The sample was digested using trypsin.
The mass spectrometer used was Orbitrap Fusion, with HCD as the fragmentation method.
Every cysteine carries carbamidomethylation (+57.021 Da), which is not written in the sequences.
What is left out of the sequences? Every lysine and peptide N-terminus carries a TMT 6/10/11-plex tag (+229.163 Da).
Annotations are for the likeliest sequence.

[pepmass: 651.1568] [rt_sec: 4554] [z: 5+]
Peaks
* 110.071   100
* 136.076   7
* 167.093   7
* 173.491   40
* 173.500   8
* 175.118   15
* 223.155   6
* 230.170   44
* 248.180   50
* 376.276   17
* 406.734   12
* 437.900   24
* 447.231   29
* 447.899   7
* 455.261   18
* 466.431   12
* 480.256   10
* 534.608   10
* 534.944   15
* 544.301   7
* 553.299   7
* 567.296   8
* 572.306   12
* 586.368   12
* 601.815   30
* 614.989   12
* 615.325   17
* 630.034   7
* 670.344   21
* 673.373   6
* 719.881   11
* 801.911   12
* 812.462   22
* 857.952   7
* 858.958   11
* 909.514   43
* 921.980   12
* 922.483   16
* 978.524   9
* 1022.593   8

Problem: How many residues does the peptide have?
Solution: It has 24 residues.

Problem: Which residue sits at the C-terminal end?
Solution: R, arginine.

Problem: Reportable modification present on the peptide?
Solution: No, none to report.

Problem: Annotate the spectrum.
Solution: 175.118 = y1 +R, 586.368 = y5, 812.462 = y7 +PE, 406.734 = y7++, 909.514 = y8 +P, 455.261 = y8++, 1022.593 = y9 +L, 544.301 = b6++, 601.815 = b7++ +D, 670.344 = b8++ +H, 719.881 = b9++ +V, 480.256 = b9+++, 534.608 = b10+++ +Y, 857.952 = b11++ +L, 572.306 = b11+++, 921.980 = b12++ +Q, 614.989 = b12+++, 978.524 = b13++ +L, 110.071 = imm. H, 136.076 = imm. Y, 230.170 = tag ion, 534.944 = b10+++ isotope, 615.325 = b12+++ isotope, 922.483 = b12++ isotope

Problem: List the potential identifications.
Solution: GCGPEKDHVYLQLHHLPPEQLAVR
Confidence: firm, 99%

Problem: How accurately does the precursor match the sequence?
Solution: theoretical_mz=651.1561; error=+1.1 ppm.

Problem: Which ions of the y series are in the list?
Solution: y1, y5, y7, y8 and y9.

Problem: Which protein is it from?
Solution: Succinate dehydrogenase [ubiquinone] flavoprotein subunit, mitochondrial (SDHA, Q0QF01), residues 356 to 379 (other genes whose proteins hold it: 6).

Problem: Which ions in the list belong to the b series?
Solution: b6, b7, b8, b9, b10, b11, b12 and b13.